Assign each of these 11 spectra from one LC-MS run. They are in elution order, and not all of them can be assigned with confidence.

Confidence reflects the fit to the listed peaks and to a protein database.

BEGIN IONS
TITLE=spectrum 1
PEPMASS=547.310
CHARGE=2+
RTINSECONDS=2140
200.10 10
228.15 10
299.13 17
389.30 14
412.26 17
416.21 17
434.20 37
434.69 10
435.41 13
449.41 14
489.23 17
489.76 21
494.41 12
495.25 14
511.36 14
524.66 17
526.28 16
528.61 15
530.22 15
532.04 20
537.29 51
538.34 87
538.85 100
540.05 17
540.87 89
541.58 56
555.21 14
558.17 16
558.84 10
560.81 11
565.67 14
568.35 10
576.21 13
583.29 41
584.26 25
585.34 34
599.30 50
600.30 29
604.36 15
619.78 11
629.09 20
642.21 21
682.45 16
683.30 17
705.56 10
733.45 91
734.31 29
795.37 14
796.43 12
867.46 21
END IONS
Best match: NIALVGHGGAGK (highly likely, 90%)
PTMs: none; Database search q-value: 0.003; Protein's organism: Desulfococcus multivorans
Fragment annotation: 200.10 = a2, 228.15 = b2, 299.13 = b3, 389.30 = y5, 412.26 = b4, 434.20 = y10²⁺, 494.41 = b5-NH3, 511.36 = b5, 526.28 = y6, 538.34 = p-H2O²⁺, 568.35 = b6, 583.29 = y7, 682.45 = y8, 705.56 = b7, 795.37 = y9

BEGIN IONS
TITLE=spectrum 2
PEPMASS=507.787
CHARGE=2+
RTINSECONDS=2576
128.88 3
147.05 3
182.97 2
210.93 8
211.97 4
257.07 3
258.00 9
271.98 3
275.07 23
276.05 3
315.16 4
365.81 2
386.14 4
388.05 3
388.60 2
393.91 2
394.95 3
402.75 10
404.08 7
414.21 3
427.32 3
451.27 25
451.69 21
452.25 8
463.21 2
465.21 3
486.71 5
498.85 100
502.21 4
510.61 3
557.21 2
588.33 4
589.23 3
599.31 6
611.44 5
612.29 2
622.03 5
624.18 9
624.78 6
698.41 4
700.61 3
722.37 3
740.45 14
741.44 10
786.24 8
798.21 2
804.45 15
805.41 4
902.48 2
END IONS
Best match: LPSEALEQK (highly likely, 85%) or anything else (less likely, 15%)
PTMs: none; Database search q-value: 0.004; Protein's organism: Desulfococcus multivorans
Fragment annotation: 147.05 = y1, 257.07 = y2-H2O, 258.00 = y2-NH3, 275.07 = y2, 386.14 = y3-H2O, 402.75 = y7²⁺, 404.08 = y3, 427.32 = b4, 451.27 = y8²⁺, 498.85 = p-H2O²⁺, 588.33 = y5, 611.44 = b6, 612.29 = b6 iso1, 722.37 = b7-H2O, 740.45 = b7, 804.45 = y7, 805.41 = y7 iso1

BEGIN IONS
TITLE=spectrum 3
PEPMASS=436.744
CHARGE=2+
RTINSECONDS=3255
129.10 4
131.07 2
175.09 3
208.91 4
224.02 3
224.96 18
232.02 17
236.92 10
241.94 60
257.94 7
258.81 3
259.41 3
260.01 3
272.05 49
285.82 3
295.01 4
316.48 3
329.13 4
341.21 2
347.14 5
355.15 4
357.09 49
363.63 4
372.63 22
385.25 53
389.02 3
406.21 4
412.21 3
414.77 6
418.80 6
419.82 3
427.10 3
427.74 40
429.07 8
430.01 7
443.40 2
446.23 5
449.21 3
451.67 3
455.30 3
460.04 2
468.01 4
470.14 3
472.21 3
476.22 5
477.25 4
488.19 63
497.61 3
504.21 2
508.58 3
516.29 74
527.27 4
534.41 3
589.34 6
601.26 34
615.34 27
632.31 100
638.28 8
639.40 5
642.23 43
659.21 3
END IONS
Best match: GAEVMIPR (highly likely, 90%)
PTMs: none; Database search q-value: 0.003; Protein's organism: Desulfococcus multivorans
Fragment annotation: 129.10 = b2, 175.09 = y1, 272.05 = y2, 357.09 = b4, 372.63 = y6²⁺, 385.25 = y3, 427.74 = p-H2O²⁺, 470.14 = b5-H2O, 488.19 = b5, 516.29 = y4, 601.26 = b6, 615.34 = y5

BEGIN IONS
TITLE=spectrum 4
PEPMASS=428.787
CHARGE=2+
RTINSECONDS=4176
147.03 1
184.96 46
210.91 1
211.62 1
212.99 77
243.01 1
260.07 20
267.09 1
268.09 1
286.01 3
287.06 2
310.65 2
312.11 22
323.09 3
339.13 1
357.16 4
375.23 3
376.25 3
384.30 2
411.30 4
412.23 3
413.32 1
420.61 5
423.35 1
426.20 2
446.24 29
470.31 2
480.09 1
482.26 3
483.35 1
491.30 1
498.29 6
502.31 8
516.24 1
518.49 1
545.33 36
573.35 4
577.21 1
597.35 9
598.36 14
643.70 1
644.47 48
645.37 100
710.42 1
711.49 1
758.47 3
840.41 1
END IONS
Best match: VLVVADIK (highly likely, 90%)
PTMs: none; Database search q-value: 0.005; Protein's organism: Desulfococcus multivorans
Fragment annotation: 184.96 = a2, 212.99 = b2, 260.07 = y2, 312.11 = b3, 357.16 = y3-H2O, 375.23 = y3, 411.30 = b4, 446.24 = y4, 482.26 = b5, 483.35 = b5 iso1, 545.33 = y5, 597.35 = b6, 644.47 = y6

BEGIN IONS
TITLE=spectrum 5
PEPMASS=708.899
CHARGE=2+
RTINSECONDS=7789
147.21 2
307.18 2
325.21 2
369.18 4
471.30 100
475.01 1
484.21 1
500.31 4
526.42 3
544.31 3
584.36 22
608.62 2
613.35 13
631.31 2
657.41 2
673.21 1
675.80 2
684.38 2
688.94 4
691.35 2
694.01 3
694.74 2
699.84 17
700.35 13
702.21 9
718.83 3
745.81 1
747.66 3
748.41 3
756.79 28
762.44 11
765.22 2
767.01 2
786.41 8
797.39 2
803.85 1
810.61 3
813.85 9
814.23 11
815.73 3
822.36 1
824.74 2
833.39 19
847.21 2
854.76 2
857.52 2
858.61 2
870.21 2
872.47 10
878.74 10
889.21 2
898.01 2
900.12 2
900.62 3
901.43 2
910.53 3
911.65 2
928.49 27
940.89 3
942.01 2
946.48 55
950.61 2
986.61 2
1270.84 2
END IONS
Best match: TVETLSAMIPNLK (highly likely, 85%) or anything else (less likely, 15%)
PTMs: none; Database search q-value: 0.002; Protein's organism: Desulfococcus multivorans
Fragment annotation: 471.30 = y4, 526.42 = b5-H2O, 544.31 = b5, 584.36 = y5, 613.35 = b6-H2O, 631.31 = b6, 684.38 = b7-H2O, 699.84 = p-H2O²⁺, 702.21 = b7, 786.41 = y7, 833.39 = b8, 928.49 = b9-H2O, 946.48 = b9

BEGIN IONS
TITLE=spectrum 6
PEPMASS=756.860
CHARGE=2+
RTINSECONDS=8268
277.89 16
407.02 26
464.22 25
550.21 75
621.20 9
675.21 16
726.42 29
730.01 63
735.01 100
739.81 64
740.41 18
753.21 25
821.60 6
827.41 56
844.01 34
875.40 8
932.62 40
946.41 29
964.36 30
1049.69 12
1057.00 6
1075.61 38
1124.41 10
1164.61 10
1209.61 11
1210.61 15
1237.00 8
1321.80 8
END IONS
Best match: NYADDLAEAFVER (almost certain, 98%)
PTMs: none; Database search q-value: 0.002; Protein's organism: Desulfococcus multivorans
Fragment annotation: 277.89 = b2, 464.22 = b4, 550.21 = y4, 621.20 = y5, 675.21 = b6-NH3, 821.60 = y7, 875.40 = b8-NH3, 946.41 = b9-NH3, 1049.69 = y9, 1164.61 = y10, 1209.61 = b11, 1321.80 = b12-NH3

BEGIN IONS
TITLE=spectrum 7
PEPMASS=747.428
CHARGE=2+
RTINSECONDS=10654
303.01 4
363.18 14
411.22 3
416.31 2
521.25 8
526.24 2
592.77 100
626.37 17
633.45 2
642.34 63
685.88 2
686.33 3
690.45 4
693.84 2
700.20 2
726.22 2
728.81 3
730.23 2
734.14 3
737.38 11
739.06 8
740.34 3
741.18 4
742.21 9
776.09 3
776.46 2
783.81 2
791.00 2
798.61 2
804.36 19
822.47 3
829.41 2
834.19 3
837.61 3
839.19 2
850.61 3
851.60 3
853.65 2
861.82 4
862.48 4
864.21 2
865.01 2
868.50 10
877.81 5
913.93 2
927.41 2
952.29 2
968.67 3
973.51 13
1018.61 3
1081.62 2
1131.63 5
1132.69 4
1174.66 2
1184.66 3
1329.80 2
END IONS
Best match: DILALDNLPILQR (highly likely, 90%)
PTMs: none; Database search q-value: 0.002; Protein's organism: Desulfococcus multivorans
Fragment annotation: 303.01 = y2, 526.24 = b5, 626.37 = y5, 633.45 = y11²⁺, 737.38 = b7-H2O, 868.50 = b8, 968.67 = y8

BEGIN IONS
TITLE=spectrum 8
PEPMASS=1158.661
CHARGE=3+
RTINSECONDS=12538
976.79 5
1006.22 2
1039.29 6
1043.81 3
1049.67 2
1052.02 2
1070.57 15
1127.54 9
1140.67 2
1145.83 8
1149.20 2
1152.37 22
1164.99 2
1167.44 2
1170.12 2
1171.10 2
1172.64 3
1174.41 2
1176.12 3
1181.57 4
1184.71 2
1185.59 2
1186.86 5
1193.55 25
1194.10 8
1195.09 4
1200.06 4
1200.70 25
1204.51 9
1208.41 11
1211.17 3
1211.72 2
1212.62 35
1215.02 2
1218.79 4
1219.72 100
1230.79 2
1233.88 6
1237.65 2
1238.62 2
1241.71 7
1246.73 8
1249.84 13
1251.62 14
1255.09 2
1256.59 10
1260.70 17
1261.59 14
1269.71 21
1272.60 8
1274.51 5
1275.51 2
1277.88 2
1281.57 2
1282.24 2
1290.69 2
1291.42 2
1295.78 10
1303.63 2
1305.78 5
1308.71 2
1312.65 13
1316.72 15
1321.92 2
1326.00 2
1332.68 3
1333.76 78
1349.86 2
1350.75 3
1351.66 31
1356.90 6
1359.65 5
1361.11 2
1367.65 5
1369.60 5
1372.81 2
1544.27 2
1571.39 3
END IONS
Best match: no peptide assigned

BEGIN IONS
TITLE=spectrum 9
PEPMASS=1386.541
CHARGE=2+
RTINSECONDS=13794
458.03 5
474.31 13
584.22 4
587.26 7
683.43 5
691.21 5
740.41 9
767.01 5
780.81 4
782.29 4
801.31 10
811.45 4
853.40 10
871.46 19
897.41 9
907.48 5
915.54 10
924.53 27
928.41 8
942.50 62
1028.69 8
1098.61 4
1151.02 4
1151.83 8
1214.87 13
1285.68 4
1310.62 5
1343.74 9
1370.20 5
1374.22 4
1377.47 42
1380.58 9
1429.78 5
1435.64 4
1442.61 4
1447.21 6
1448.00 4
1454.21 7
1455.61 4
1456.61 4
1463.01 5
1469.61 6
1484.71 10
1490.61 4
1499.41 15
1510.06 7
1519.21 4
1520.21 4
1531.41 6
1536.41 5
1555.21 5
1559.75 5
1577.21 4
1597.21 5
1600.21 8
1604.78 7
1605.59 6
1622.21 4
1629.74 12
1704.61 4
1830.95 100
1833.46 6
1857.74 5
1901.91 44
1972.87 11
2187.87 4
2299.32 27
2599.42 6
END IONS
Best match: none found

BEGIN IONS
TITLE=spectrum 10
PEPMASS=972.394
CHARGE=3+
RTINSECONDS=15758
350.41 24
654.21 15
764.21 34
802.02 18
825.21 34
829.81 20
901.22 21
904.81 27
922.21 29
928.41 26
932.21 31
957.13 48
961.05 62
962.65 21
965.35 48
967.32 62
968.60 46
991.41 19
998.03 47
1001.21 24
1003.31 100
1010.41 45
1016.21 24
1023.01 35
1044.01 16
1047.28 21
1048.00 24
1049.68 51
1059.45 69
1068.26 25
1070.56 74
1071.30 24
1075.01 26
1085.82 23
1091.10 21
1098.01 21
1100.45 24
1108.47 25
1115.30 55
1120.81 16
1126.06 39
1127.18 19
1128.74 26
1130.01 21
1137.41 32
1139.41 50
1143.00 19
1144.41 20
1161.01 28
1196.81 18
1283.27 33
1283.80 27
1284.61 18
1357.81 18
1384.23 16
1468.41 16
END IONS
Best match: no confident match

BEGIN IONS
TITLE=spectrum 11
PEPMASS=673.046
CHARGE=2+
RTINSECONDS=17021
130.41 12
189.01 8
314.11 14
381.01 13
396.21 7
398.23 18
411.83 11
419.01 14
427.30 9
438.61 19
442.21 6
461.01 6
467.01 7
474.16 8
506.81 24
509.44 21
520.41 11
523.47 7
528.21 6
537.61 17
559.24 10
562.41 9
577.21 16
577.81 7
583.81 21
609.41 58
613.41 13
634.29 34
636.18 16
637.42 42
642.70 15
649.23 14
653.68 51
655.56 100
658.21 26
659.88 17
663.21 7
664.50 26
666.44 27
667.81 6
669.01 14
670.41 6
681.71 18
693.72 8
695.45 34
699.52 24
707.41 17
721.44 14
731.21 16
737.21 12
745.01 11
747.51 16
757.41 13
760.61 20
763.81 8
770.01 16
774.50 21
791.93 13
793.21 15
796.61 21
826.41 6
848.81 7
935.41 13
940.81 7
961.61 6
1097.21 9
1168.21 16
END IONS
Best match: unknown

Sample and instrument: In terms of species, the sample is from Desulfococcus multivorans DSM 2059. The sample: strain: 1be1 (DSM 2059); material: cells; extract: whole-cell lysate, tryptic digest (soluble proteins, shotgun). Proteolysis: trypsin. The measurements were made on Bruker Daltonics amaZon series. MS2 resolution: low (0.5 m/z tolerance).